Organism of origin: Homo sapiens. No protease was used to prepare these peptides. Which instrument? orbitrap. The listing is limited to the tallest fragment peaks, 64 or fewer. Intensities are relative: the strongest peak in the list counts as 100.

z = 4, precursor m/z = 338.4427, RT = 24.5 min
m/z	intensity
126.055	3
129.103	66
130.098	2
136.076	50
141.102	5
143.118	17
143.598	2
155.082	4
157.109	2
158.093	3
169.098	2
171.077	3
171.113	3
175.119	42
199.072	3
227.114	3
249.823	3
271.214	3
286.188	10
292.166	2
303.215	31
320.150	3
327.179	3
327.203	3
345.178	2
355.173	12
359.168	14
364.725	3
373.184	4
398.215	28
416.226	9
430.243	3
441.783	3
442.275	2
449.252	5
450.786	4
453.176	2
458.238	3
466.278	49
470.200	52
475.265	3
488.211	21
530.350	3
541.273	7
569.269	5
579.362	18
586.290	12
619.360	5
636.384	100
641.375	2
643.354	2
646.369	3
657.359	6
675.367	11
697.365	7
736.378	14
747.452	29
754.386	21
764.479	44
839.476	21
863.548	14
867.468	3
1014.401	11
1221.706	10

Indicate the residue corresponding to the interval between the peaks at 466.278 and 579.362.
gap=113.084; residue=leucine or isoleucine (L/I); residue mass=113.084

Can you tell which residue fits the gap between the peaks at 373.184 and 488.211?
The step is 115.027; aspartate (D) has residue mass 115.027 and matches it.

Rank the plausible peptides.
ESRDVKGLYKR - 99%

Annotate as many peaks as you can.
175.119 is y1+ +R, 303.215 is y2+ +K, 466.278 is y3+ +Y, 579.362 is y4+ +L, 636.384 is y5+ +G, 764.479 is y6+ +K, 863.548 is y7+ +V, 1221.706 is y10+ +SRD, 373.184 is b3+ +ESR, 488.211 is b4+ +D, 157.109 is y1-H2O+, 158.093 is y1-NH3+, 286.188 is y2-NH3+, 143.598 is y2-NH3++, 449.252 is y3-NH3+, 619.360 is y5-NH3+, 747.452 is y6-NH3+, 199.072 is b2-H2O+, 355.173 is b3-H2O+, 470.200 is b4-H2O+, 569.269 is b5-H2O+, 697.365 is b6-H2O+, 754.386 is b7-H2O+, 867.468 is b8-H2O+, 143.118 is int(GL-CO), 171.113 is int(GL), 292.166 is int(YK), 359.168 is int(SRD), 458.238 is int(SRDV), 136.076 is imm. Y

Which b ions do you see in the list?
b3 and b4.